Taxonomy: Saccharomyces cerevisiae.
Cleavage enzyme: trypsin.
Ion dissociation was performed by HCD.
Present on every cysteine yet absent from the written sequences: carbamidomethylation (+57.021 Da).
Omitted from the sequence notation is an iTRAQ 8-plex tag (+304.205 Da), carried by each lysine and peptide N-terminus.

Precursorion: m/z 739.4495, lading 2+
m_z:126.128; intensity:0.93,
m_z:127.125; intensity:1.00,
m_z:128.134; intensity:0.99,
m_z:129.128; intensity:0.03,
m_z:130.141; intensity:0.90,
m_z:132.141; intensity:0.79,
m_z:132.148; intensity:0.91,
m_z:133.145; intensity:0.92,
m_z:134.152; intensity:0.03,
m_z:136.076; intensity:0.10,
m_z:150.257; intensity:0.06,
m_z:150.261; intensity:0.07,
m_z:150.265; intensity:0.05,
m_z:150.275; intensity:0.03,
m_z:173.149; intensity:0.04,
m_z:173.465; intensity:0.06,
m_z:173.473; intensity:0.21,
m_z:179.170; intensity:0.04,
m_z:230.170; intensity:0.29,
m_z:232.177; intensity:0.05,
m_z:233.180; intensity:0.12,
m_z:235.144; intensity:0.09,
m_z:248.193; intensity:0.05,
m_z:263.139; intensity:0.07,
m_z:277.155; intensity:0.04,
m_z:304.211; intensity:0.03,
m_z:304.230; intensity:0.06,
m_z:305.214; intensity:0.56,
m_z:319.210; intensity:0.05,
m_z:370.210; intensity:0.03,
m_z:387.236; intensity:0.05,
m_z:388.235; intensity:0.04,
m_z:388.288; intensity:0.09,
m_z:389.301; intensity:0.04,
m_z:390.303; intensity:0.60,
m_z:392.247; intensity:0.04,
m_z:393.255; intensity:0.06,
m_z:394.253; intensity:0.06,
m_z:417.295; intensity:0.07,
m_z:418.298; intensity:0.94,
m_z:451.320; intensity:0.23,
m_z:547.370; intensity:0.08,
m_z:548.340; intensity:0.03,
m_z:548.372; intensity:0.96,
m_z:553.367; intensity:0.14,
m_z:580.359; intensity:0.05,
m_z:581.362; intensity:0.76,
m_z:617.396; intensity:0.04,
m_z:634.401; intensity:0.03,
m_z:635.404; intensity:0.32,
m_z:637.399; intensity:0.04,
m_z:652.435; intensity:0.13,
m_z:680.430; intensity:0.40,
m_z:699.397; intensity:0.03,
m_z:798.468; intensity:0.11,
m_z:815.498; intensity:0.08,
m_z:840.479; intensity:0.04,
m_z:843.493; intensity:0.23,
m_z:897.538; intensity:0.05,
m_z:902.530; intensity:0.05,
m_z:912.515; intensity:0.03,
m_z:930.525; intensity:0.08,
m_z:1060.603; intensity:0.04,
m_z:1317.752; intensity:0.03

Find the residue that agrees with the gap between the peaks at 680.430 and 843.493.
Observed 163.063, residue mass 163.063, matched to tyrosine (Y).

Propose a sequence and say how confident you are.
IYVYSPK
Assignment confidence: 0.99

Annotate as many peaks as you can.
136.08: immonium Y, 305.21: cleaved tag, 390.30: a1, 418.30: b1, 451.32: y1, 548.37: y2, 553.37: a2, 581.36: b2, 617.40: y3-H2O, 635.40: y3, 652.44: a3, 680.43: b3, 798.47: y4, 815.50: a4, 843.49: b4, 897.54: y5, 902.53: a5, 912.52: b5-H2O, 930.53: b5, 1060.60: y6

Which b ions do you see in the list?
b1, b2, b3, b4 and b5.

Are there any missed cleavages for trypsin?
No.

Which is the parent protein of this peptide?
Putative carboxymethylenebutenolidase (YDL086W, Q07505), residues 20 to 26.

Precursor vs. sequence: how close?
The deviation from the calculated m/z of 739.4474 is +2.9 ppm.